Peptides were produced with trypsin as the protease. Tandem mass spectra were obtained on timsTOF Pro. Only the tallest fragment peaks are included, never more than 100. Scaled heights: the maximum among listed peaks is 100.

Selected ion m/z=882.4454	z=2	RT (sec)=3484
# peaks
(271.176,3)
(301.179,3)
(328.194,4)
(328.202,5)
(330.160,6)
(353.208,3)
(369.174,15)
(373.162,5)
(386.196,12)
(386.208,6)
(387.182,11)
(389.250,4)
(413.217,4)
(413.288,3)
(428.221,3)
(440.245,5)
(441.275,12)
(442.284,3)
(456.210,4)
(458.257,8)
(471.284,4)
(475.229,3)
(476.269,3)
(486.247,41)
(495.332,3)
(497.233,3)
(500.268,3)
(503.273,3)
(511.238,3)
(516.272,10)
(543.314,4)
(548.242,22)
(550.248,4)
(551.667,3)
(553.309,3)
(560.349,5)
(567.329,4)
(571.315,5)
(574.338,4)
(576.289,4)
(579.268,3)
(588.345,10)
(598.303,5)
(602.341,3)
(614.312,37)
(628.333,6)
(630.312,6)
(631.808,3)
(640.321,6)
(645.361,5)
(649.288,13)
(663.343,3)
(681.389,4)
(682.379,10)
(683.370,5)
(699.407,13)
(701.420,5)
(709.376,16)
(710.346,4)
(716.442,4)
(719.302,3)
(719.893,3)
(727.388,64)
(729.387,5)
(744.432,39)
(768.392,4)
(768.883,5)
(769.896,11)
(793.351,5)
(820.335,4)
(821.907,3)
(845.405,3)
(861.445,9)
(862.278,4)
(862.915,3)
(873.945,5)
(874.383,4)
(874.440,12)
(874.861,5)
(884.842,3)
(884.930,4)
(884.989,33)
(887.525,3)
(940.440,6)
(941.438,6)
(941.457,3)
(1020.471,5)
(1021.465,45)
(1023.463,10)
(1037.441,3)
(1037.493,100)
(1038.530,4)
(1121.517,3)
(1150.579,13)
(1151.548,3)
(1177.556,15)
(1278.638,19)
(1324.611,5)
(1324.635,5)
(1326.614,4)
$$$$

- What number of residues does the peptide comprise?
  Peptide length = 16 residues.

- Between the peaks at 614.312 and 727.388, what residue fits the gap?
  The gap is 113.076, which matches leucine or isoleucine (L/I), residue mass 113.084.

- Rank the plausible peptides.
  DITGVQLPFYNSQGPK
Assignment confidence: confident
Competing matches: none found

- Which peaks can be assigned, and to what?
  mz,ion
301.179,y3
516.272,y5
630.312,y6
940.440,y8
1037.493,y9
1150.579,y10
1278.638,y11
768.392,y14++
330.160,b3
387.182,b4
486.247,b5
614.312,b6
727.388,b7
1020.471,y9-NH3
369.174,b4-H2O
709.376,b7-H2O
458.257,a5
386.196,int. TGVQ
941.438,y8 isotope

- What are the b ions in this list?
  b3, b4, b5, b6 and b7.